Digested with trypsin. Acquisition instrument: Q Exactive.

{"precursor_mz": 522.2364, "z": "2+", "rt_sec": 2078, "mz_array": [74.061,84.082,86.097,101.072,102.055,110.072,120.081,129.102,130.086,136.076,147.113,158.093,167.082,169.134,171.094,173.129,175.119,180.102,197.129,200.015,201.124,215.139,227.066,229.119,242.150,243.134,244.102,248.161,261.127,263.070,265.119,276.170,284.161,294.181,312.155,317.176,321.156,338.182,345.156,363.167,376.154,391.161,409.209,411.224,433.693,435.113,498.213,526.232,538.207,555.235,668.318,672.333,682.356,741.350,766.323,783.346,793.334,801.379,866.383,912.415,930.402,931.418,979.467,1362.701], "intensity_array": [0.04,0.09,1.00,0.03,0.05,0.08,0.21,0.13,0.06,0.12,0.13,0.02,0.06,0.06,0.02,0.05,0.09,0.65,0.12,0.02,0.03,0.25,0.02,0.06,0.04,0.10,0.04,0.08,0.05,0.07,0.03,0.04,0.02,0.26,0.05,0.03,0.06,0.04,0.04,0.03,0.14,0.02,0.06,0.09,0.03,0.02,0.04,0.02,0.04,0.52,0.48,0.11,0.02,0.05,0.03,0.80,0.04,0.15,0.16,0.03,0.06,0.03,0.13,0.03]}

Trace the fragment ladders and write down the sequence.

With m/z 522.2364 and charge 2+, the precursor has a neutral mass of 1042.458 Da.

y series, C-terminal residue first, counted from water plus a proton (19.018):
y1 175.119: +156.101 = R
y2 338.182: +163.063 = Y
y3 498.213: +160.031 = C(+57.02)
y4 555.235: +57.022 = G
y5 668.318: +113.083 = L/I
y6 783.346: +115.028 = D
Gap between the last y ion and the whole peptide (MH+): 260.12 = perhaps L/I + M(+15.99), or P + Y (order unknown)

b-ion ladder, read starting at the N-terminus, from a single proton (1.007):
b2 261.127: +260.120 = perhaps L/I + M(+15.99), or P + Y (order unknown)
b3 376.154: +115.027 = D

Putting the steps together: [260.120 Da]DLGC[+57.0215]YR. This is not a full sequence. L stands for leucine or isoleucine, which have the same mass.

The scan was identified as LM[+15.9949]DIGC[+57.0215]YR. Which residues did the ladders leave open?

The gap of 260.120 is LM[+15.9949], calculated 260.119.
Its calculated mass is 1042.458 Da, and the precursor gives 1042.458.

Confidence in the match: very strong, 99%
Assignments: 86.097 = immonium L/I | 136.076 = immonium Y | 158.093 = y1-NH3 | 175.119 = y1 | 197.129 = b2-CH4SO | 201.124 = int DI-CO | 229.119 = int DI | 261.127 = b2 | 263.070 = int M[+15.9949]D | 312.155 = b3-CH4SO | 321.156 = y2-NH3 | 338.182 = y2 | 376.154 = b3 | 498.213 = y3 | 538.207 = y4-NH3 | 555.235 = y4 | 668.318 = y5 | 766.323 = y6-NH3 | 783.346 = y6 | 866.383 = y7-CH4SO